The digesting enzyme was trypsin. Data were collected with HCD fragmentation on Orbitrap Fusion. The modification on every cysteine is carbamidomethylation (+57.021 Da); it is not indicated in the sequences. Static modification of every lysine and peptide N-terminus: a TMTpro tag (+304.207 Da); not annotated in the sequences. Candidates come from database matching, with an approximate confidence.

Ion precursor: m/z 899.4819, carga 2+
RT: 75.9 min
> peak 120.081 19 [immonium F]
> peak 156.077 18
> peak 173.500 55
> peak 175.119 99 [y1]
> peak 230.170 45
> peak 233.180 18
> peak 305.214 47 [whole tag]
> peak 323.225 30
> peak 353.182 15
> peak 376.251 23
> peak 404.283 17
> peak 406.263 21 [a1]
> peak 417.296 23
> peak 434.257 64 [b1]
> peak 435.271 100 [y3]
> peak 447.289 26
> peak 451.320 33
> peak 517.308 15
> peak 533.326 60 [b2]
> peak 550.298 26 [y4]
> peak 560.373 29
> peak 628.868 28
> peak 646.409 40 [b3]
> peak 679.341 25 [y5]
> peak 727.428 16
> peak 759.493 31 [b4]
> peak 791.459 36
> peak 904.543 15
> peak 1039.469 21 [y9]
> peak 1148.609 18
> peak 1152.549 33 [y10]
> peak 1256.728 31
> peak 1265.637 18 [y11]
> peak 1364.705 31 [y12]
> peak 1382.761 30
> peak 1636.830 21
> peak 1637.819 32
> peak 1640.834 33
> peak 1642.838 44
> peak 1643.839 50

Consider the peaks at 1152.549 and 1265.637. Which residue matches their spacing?
The gap equals 113.088 and corresponds to leucine or isoleucine (L/I), which has a residue mass of 113.084.

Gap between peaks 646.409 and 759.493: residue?
They sit 113.084 apart, and that matches leucine or isoleucine (L/I) (residue mass 113.084).

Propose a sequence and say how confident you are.
EVILGSSEEDFIR
Estimated confidence: 99%

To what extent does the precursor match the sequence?
Expected m/z 899.4813; deviation +0.6 ppm.

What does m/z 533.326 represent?
m/z 533.326: b2, the first 2 residues (EV), charge 1+.

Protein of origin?
1-phosphatidylinositol 3-phosphate 5-kinase (Pikfyve, A0A8I5YBG1), residues 1866 to 1878.

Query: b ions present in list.
b1, b2, b3 and b4.